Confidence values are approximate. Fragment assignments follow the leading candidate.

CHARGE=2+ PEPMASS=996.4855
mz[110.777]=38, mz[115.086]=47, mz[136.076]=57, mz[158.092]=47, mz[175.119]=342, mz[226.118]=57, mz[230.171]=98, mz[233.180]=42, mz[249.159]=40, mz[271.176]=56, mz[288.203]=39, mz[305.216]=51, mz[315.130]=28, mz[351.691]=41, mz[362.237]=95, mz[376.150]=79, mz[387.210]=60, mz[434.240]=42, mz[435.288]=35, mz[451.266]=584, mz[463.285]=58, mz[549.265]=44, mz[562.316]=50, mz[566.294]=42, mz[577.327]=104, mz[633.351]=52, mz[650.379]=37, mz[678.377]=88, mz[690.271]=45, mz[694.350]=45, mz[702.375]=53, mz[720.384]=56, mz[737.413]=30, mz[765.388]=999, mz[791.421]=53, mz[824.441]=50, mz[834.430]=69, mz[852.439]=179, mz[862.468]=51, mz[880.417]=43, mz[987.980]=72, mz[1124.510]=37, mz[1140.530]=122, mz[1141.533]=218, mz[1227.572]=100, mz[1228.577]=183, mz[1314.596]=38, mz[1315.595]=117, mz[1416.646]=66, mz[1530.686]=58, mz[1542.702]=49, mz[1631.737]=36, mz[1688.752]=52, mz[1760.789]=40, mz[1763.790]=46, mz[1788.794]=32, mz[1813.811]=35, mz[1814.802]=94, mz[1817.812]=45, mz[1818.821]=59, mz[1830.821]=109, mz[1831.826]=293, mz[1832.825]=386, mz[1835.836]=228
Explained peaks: 175.119 y1+, 288.203 y2+, 451.266 y3+, 566.294 y4+, 694.350 y6+, 765.388 y7+, 880.417 y8+, 1140.530 y10+, 1314.596 y12+, 362.237 b1+, 463.285 b2+, 577.327 b3+, 678.377 b4+, 852.439 b6+, 1227.572 b9+, 158.092 y1-NH3+, 271.176 y2-NH3+, 434.240 y3-NH3+, 549.265 y4-NH3+, 834.430 b6-H2O+, 435.288 a2+, 650.379 a4+, 824.441 a6+, 987.980 p-NH3++, 315.130 internal DAGA, 376.150 internal PYD, 136.076 Y immonium, 305.216 intact tag
Interpretation: [TMTpro]-GTNTSSPYDAGADYLR - 0.99
PTMs: a TMTpro tag on the N-terminus | Chemical formula: C79[13C]7H131N21[15N]2O31 | Calculated monoisotopic mass: 1990.9557 Da | Bond coverage: 12 of 15 | Protein's organism: Homo sapiens | Neutral mass: 1990.956 Da | Residues the ladder does not order: P7-Y8, G11-A12

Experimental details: The sample was taken from Homo sapiens. The sample: material: cells. Protease used: trypsin. Fragmentation mode: HCD.